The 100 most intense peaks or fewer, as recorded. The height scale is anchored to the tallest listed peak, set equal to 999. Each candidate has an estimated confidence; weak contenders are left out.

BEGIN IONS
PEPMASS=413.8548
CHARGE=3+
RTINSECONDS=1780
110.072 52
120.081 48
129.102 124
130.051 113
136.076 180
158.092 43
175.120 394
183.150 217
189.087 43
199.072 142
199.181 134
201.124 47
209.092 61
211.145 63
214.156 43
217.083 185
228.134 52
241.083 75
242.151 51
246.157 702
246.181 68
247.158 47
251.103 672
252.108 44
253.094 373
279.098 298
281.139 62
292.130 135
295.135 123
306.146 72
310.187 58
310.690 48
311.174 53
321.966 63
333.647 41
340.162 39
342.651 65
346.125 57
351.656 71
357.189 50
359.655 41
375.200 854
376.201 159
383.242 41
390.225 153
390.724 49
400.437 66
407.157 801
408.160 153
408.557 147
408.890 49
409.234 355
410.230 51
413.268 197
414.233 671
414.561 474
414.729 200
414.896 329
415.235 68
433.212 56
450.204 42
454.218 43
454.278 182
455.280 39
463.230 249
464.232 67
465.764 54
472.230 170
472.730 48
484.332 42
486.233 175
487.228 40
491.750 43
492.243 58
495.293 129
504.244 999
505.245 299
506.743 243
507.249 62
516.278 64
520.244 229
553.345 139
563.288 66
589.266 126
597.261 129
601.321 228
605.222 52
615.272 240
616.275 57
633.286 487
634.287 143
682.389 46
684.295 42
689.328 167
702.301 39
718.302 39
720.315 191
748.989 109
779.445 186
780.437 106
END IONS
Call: DYQLSEEEAR
Confidence in the match: confident
Molecular formula: C51H78N14O22 | Theoretical neutral mass: 1238.5415 Da | Explained intensity: 53% | Backbone bonds with an ion: 8 of 9 | Protein: Splicing factor, suppressor of white-apricot homolog (SFSWAP, Q12872) | Taxon: Homo sapiens | Neutral mass: 1238.543 Da
Identified fragments: 136.076 [imm(Y)], 158.092 [y(1)-NH3], 175.120 [y(1)], 189.087 [int. SE-CO], 199.072 [int. SE-H2O], 201.124 [int. LS], 214.156 [int. QL-CO], 217.083 [int. SE], 242.151 [int. QL], 246.157 [y(2)], 247.158 [y(2) M+1], 251.103 [a(2)], 252.108 [a(2) M+1], 279.098 [b(2)], 292.130 [int. YQ], 346.125 [int. SEE], 351.656 [y(6)-H2O++], 357.189 [y(3)-H2O], 375.200 [y(3)], 376.201 [y(3) M+1], 407.157 [b(3)], 408.160 [b(3) M+1], 472.230 [y(8)-H2O++], 472.730 [y(8)-H2O++ M+1], 486.233 [y(4)-H2O], 492.243 [a(4)], 504.244 [y(4)], 505.245 [y(4) M+1], 520.244 [b(4)], 589.266 [b(5)-H2O], 615.272 [y(5)-H2O], 616.275 [y(5)-H2O M+1], 633.286 [y(5)], 634.287 [y(5) M+1], 702.301 [y(6)-H2O], 718.302 [b(6)-H2O], 720.315 [y(6)]

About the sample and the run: The sample originates from Homo sapiens. Peptides were produced with trypsin as the protease. Fragmentation type: HCD.